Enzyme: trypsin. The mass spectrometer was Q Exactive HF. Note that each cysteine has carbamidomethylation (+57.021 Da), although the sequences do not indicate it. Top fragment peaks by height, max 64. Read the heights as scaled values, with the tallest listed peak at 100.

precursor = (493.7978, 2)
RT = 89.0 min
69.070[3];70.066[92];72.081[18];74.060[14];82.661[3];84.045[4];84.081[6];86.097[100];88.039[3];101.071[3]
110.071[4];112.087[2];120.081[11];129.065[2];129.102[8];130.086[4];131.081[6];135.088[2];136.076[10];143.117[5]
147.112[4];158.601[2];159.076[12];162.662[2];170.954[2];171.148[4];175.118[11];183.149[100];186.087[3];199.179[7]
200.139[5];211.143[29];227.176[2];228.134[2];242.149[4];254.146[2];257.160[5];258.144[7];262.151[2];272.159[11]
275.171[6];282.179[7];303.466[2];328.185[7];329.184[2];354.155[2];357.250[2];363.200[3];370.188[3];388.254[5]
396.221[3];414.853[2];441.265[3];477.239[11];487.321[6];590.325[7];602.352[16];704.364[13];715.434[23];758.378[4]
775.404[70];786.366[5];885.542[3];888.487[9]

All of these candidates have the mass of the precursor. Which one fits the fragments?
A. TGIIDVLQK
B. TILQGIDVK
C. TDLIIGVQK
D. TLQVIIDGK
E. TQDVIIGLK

Candidate A.

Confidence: 99%
Peaks accounted for: Imm-V = 72.081, a1 = 74.060, Imm-Q-NH3 = 84.045, Imm-K-NH3 = 84.081, Imm-L/I = 86.097, Imm-D = 88.039, Imm-Q = 101.071, y1-H2O = 129.102, y1-NH3 = 130.086, a2 = 131.081, y1 = 147.112, b2 = 159.076, b3-H2O = 254.146, y2-H2O = 257.160, y2-NH3 = 258.144, b3 = 272.159, y2 = 275.171, int(IDV) = 328.185, y3 = 388.254, y4 = 487.321, y5 = 602.352, y6 = 715.434, y8 = 885.542